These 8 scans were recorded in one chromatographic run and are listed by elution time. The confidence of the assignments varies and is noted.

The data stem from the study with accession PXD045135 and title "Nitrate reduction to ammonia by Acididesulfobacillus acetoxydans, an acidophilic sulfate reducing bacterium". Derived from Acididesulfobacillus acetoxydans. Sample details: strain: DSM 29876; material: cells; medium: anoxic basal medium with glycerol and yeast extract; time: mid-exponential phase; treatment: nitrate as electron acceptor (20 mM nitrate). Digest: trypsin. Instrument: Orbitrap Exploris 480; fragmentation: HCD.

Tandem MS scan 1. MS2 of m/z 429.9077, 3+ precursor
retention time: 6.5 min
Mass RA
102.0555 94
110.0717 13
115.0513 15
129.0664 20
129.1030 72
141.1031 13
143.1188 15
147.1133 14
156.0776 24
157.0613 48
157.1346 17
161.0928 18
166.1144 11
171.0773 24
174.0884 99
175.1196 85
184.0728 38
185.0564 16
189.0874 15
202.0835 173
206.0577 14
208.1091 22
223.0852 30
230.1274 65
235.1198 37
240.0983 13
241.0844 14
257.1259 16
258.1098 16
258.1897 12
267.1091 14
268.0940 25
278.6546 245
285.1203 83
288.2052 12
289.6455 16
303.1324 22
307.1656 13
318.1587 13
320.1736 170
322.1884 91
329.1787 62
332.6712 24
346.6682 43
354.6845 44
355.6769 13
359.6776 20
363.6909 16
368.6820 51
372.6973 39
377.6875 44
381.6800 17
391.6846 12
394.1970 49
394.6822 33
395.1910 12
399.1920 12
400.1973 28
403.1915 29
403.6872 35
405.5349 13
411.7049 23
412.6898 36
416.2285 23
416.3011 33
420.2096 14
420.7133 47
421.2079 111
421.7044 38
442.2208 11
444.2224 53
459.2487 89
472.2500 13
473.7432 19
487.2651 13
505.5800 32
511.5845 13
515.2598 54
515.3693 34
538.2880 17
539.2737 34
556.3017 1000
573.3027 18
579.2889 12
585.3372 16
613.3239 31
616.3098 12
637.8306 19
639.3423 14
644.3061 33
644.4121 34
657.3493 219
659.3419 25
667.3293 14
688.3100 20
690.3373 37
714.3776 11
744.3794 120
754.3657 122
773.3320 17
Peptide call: RGTEAEEVIRK
P(correct): 90%
Modifications: none | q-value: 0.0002 | Precursor neutral mass: 1286.701 Da
Peaks accounted for: 102.0555 (Imm-E); 129.1030 (y1-H2O); 147.1133 (y1); 258.1897 (y4++); 416.2285 (a4); 416.3011 (y3); 444.2224 (b4); 487.2651 (y8++); 515.2598 (b5); 515.3693 (y4); 616.3098 (a6); 644.3061 (b6); 644.4121 (y5)
Probable second peptide in the scan: NSTPHFR/2 at m/z 429.72, with 175.1196 (y1); 202.0835 (b2); 303.1324 (b3); 322.1884 (y2); 459.2487 (y3); 556.3017 (y4); 657.3493 (y5); 744.3794 (y6)

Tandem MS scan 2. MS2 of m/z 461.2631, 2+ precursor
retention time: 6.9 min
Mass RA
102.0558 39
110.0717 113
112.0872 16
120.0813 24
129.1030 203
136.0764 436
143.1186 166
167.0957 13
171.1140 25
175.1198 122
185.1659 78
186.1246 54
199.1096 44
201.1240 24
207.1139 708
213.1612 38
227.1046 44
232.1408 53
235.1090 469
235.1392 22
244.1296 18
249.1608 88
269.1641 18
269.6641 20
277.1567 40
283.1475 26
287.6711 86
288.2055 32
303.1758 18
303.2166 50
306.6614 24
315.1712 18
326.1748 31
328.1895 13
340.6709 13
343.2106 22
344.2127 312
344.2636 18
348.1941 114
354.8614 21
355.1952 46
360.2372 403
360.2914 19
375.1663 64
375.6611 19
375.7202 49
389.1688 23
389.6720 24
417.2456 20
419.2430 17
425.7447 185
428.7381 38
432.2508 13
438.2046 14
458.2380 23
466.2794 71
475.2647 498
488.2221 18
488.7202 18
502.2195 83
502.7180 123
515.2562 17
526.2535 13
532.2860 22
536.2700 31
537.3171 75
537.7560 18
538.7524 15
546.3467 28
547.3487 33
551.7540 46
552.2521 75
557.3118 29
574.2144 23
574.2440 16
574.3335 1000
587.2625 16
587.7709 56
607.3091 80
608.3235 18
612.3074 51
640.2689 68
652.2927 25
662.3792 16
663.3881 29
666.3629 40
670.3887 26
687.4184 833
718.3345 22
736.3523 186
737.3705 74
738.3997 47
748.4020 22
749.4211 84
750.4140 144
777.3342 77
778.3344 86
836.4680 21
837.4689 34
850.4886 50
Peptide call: AYIVDKGR
P(correct): 99%
Modifications: none | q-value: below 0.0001 | Precursor neutral mass: 920.512 Da
Peaks accounted for: 112.0872 (Imm-R-NH3); 136.0764 (Imm-Y); 175.1198 (y1); 185.1659 (internal IV-CO); 186.1246 (internal KG); 207.1139 (a2); 213.1612 (internal IV); 232.1408 (y2); 235.1090 (b2); 244.1296 (internal DK); 249.1608 (internal YI-CO); 277.1567 (internal YI); 287.6711 (y5++); 328.1895 (internal IVD); 343.2106 (y3-NH3); 344.2127 (y6++); 348.1941 (b3); 360.2372 (y3); 425.7447 (y7++); 458.2380 (y4-NH3); 475.2647 (y4); 557.3118 (y5-NH3); 574.3335 (y5); 670.3887 (y6-NH3); 687.4184 (y6); 850.4886 (y7)

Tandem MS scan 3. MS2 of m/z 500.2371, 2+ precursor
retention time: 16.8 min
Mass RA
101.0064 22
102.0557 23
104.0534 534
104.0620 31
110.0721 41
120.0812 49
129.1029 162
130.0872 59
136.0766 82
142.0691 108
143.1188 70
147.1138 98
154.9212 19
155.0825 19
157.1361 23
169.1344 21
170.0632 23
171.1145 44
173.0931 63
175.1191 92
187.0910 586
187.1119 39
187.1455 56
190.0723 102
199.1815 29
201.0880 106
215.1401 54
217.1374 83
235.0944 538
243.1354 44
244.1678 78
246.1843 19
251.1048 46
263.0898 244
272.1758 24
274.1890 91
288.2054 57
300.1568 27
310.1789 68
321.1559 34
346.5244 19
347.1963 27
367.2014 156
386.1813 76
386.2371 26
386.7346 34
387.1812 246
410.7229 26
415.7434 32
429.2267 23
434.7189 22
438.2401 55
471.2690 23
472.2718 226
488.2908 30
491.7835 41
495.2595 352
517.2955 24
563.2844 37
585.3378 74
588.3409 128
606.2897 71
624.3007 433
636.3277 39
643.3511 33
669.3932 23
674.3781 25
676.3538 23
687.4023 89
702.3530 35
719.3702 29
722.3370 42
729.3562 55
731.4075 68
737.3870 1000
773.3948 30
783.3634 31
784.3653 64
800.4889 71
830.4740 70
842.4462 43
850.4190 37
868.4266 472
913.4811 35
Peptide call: MMLEGAGYK
P(correct): 99%
Modifications: none | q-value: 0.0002 | Precursor neutral mass: 998.460 Da
Peaks accounted for: 102.0557 (Imm-E); 104.0534 (Imm-M); 129.1029 (y1-H2O); 130.0872 (y1-NH3); 136.0766 (Imm-Y); 147.1138 (y1); 215.1401 (internal LE-CO); 235.0944 (a2); 243.1354 (internal LE); 263.0898 (b2); 300.1568 (internal LEG); 310.1789 (y2); 367.2014 (y3); 434.7189 (y8++); 438.2401 (y4); 495.2595 (y5); 606.2897 (y6-H2O); 624.3007 (y6); 719.3702 (y7-H2O); 737.3870 (y7); 850.4190 (y8-H2O); 868.4266 (y8)

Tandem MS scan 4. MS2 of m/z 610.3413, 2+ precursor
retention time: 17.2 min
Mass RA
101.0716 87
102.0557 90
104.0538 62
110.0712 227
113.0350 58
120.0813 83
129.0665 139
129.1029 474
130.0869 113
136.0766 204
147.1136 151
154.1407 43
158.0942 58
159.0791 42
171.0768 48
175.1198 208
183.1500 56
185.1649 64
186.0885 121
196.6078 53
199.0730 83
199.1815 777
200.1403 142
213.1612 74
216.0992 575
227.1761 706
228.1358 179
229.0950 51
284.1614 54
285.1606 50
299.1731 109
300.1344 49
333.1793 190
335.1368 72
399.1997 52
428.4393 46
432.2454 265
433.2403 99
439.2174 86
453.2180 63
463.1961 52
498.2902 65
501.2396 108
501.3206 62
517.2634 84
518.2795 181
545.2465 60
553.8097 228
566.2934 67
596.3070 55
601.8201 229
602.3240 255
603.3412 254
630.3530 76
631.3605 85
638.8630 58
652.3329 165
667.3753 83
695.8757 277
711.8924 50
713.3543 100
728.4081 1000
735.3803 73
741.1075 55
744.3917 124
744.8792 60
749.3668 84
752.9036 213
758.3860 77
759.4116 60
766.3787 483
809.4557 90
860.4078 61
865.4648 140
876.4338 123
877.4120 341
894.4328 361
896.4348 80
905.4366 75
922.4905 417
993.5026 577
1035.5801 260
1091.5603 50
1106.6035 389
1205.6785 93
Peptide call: LLVQNGYVGEK
P(correct): 99%
Modifications: none | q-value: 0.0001 | Precursor neutral mass: 1218.668 Da
Peaks accounted for: 101.0716 (Imm-Q); 102.0557 (Imm-E); 129.1029 (y1-H2O); 130.0869 (y1-NH3); 136.0766 (Imm-Y); 147.1136 (y1); 199.1815 (a2); 227.1761 (b2); 333.1793 (y3); 335.1368 (internal NGY); 399.1997 (internal VQNG); 432.2454 (y4); 463.1961 (internal QNGY); 601.8201 (prec-NH3++); 602.3240 (prec-NH3++ isotope); 652.3329 (y6); 766.3787 (y7); 876.4338 (y8-H2O); 877.4120 (y8-NH3); 894.4328 (y8); 993.5026 (y9); 1106.6035 (y10)

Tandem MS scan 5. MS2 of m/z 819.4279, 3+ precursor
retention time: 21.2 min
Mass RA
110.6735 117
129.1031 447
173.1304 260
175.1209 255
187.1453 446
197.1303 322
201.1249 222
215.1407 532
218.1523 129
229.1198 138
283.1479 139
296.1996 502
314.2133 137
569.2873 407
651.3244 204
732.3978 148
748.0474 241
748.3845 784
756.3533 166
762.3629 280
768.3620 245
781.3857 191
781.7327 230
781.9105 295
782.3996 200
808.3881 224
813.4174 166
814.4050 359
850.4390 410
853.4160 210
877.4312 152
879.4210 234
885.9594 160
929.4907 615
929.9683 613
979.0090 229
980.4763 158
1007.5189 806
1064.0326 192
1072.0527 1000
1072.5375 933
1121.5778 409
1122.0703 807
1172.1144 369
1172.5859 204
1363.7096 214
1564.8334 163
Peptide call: ITVEGVSAHGAAPEKGVNAVYGMAK
P(correct): 90%
Modifications: none | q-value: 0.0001 | Precursor neutral mass: 2455.262 Da
Peaks accounted for: 129.1031 (y1-H2O); 187.1453 (a2); 197.1303 (b2-H2O); 201.1249 (y2-NH3); 215.1407 (b2); 218.1523 (y2); 229.1198 (internal VE); 296.1996 (b3-H2O); 314.2133 (b3); 569.2873 (y5); 651.3244 (y6-NH3); 781.7327 (y24+++); 781.9105 (y16++); 850.4390 (y17++); 885.9594 (y18++); 979.0090 (y20++); 1007.5189 (y21++); 1072.0527 (y22++); 1121.5778 (y23++); 1122.0703 (y23++ isotope); 1172.1144 (y24++); 1363.7096 (y13)

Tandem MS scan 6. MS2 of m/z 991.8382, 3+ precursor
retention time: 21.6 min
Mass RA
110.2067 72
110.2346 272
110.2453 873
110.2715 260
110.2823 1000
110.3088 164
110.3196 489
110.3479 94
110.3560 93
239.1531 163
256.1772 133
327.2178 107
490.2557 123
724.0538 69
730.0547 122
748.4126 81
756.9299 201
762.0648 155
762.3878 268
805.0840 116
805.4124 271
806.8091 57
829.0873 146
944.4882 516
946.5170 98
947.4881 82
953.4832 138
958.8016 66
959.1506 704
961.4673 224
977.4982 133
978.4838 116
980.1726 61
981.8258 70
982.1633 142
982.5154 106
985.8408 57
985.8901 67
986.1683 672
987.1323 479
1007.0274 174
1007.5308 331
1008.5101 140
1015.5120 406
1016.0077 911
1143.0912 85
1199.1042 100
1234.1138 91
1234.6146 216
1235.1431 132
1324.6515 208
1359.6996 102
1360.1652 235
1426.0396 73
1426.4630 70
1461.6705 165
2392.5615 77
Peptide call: VRAPYKGGDLWLRPGSGSDRDEAPSTSV
P(correct): 60%
Precursor neutral mass: 2972.493 Da
Peaks accounted for: 239.1531 (b2-NH3); 256.1772 (b2); 327.2178 (b3); 490.2557 (y5); 748.4126 (b13-NH3++); 756.9299 (b13++); 944.4882 (b9); 961.4673 (y9); 985.8408 (prec-H2O+++); 986.1683 (prec-NH3+++); 1007.0274 (b19++); 1007.5308 (b19++ isotope); 1015.5120 (y19++); 1016.0077 (y19++ isotope); 1234.1138 (b23-NH3++); 1234.6146 (b23-NH3++ isotope); 1461.6705 (y15)

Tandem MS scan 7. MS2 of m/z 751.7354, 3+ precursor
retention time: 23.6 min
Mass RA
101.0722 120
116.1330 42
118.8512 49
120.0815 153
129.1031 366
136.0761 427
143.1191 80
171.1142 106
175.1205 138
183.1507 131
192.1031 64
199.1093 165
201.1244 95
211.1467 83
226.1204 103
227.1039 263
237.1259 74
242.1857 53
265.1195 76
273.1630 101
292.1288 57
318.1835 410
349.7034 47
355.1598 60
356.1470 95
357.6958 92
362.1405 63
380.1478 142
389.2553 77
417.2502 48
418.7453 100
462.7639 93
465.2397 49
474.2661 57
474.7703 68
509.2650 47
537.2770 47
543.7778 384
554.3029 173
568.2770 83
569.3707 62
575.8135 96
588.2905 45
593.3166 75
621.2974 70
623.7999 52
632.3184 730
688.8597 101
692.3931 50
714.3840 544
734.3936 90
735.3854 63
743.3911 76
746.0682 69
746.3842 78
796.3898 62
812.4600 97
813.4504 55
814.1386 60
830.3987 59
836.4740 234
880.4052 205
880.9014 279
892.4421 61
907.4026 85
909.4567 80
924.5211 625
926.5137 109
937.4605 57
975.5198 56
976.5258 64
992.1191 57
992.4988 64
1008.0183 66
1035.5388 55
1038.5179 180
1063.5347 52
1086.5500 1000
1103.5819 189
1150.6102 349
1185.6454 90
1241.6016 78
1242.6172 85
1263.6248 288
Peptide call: VKDIIENYQPEPLPQDVQK
P(correct): 90%
Modifications: none | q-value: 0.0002 | Precursor neutral mass: 2252.184 Da
Peaks accounted for: 101.0722 (Imm-Q); 129.1031 (y1-H2O); 136.0761 (Imm-Y); 211.1467 (b2-NH3); 357.6958 (y6++); 462.7639 (y8++); 543.7778 (b9-NH3++); 568.2770 (internal PQDVQ); 569.3707 (b5); 575.8135 (y10++); 714.3840 (y6); 812.4600 (b7); 924.5211 (y8); 975.5198 (b8); 976.5258 (b8 isotope); 1086.5500 (b9-NH3); 1103.5819 (b9); 1150.6102 (y10)

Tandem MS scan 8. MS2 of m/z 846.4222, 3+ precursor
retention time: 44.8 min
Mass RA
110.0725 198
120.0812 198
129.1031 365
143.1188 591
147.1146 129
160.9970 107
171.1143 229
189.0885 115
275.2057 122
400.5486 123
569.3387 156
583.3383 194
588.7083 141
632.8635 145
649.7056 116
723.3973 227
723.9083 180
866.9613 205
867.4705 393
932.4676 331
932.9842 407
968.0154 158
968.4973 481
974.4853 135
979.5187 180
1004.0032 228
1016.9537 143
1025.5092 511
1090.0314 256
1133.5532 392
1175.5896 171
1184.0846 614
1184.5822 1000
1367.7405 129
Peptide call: AVTSEDAMTADWARLPYELLER
P(correct): 90%
Modifications: none | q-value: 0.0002 | Precursor neutral mass: 2536.245 Da
Peaks accounted for: 143.1188 (a2); 171.1143 (b2); 723.3973 (y11++); 866.9613 (y14++); 867.4705 (y14++ isotope); 932.4676 (y15++); 968.0154 (y16++); 1025.5092 (y17++); 1090.0314 (y18++); 1133.5532 (y19++); 1184.0846 (y20++); 1184.5822 (y20++ isotope)